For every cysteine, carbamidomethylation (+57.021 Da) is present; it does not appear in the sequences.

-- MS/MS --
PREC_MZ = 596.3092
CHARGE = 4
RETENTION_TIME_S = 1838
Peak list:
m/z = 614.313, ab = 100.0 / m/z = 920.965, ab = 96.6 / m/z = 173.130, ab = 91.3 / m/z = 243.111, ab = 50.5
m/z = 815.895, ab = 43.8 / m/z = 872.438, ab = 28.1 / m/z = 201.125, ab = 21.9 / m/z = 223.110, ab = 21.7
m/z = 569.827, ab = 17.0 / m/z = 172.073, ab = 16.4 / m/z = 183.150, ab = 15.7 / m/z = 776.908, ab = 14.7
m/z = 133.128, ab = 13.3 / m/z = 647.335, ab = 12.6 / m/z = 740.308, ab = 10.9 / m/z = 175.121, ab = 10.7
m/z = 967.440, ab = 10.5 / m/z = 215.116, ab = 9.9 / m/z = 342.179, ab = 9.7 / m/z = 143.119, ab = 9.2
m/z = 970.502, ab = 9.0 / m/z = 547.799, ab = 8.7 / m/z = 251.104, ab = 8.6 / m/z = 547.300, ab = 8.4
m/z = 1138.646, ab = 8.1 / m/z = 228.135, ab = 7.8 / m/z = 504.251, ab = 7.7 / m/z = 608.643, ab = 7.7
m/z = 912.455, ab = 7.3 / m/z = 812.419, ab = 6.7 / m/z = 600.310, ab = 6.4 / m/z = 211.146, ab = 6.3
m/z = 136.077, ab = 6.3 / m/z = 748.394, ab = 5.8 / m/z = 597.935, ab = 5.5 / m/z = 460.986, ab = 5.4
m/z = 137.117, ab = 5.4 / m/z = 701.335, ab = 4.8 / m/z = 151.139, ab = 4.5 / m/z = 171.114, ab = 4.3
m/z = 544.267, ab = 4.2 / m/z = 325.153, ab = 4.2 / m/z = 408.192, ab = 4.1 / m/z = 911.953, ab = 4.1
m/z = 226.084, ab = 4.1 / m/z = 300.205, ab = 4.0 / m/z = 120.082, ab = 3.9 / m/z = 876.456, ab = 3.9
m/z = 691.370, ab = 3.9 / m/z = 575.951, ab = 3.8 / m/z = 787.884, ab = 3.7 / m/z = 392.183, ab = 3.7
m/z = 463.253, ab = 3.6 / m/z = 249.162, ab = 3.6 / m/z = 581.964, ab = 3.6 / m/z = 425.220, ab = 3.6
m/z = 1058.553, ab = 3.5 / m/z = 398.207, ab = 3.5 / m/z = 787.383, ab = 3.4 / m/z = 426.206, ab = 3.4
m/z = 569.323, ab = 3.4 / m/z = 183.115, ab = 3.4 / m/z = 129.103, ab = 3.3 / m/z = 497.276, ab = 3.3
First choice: SLNGAVPLGSNAREESSIHCKR - good, 90%
PTMs: only the fixed ones
Precursor mass error: +8.7 ppm
Share of listed intensity explained: 70%
Bonds covered: 9 of 21
Organism: Homo sapiens
Precursor neutral mass: 2381.208 Da
Residues the ladder does not order: S1-L2, N3-A5, S10-I18, C20-K21
What each peak is: AV-CO internal (143.119); AV internal (171.114); NG internal (172.073); a2 (173.130); y1 (175.121); b2-H2O (183.115); PL-CO internal (183.150); b2 (201.125); PL internal (211.146); LN internal (228.135); NGA internal (243.111); NGAV internal (342.179); b5-H2O (425.220); b5-NH3 (426.206); y3 (463.253); y14^3+ (544.267); y15^3+ (581.964); y4 (600.310); y16^3+ (614.313); y17^3+ (647.335); y13^2+ (787.383); y13^2+ 13C (787.884); y14^2+ (815.895); y15^2+ (872.438); y16-H2O^2+ (911.953); y16-NH3^2+ (912.455); y16^2+ (920.965); y17^2+ (970.502)

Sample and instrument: This sample is of Homo sapiens origin. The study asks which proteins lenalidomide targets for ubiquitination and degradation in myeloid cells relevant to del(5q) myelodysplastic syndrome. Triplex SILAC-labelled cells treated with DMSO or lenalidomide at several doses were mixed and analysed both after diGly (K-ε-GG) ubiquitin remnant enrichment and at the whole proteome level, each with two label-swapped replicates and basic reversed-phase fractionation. The sample: extract: whole proteome; method: triplex SILAC (light/medium/heavy), basic reversed-phase fractionation, Q Exactive; silac mix: light lenalidomide 1 uM, medium lenalidomide 10 uM, heavy DMSO; fraction: 01. The peptides come from proteins digested with trypsin. Fragmentation by HCD.